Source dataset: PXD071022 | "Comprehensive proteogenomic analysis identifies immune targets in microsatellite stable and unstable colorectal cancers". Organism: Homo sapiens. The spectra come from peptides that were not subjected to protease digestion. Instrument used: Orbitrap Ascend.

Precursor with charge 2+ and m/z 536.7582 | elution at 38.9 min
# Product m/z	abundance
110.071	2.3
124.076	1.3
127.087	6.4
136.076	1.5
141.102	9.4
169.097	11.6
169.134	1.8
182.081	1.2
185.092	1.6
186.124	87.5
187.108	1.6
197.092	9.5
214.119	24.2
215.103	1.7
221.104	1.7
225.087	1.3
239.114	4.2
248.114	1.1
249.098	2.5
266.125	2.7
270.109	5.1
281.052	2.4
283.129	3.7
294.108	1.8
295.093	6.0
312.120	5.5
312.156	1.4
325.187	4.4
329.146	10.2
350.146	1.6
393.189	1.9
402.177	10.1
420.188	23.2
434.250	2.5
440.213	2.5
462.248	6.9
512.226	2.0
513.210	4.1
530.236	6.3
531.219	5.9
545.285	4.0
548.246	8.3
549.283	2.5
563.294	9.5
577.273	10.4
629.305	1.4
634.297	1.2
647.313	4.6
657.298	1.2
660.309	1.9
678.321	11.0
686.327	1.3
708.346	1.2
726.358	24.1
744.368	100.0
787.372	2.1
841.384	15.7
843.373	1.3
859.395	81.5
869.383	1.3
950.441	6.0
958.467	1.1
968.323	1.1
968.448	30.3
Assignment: NVDPVQHTY
Probability: 0.99
PTMs: none
Molecular formula: C47H69N13O16
Theoretical neutral mass: 1071.4985 Da
Mass error: +3.1 ppm
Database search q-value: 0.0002
Taxon: Homo sapiens
What each peak is: 110.071 is Imm-H | 136.076 is Imm-Y | 182.081 is y1 | 186.124 is a2 | 187.108 is int(VD-CO) | 197.092 is b2-NH3 | 214.119 is b2 | 215.103 is int(VD) | 221.104 is int(HT-H2O) | 239.114 is int(HT) | 266.125 is int(QH) | 283.129 is y2 | 312.120 is b3-NH3 | 312.156 is int(VDP) | 325.187 is int(PVQ) | 329.146 is b3 | 402.177 is y3-H2O | 420.188 is y3 | 440.213 is int(DPVQ) | 462.248 is int(PVQH) | 530.236 is y4-H2O | 531.219 is y4-NH3 | 548.246 is y4 | 563.294 is int(PVQHT) | 629.305 is y5-H2O | 647.313 is y5 | 726.358 is y6-H2O | 744.368 is y6 | 841.384 is y7-H2O | 859.395 is y7 | 958.467 is y8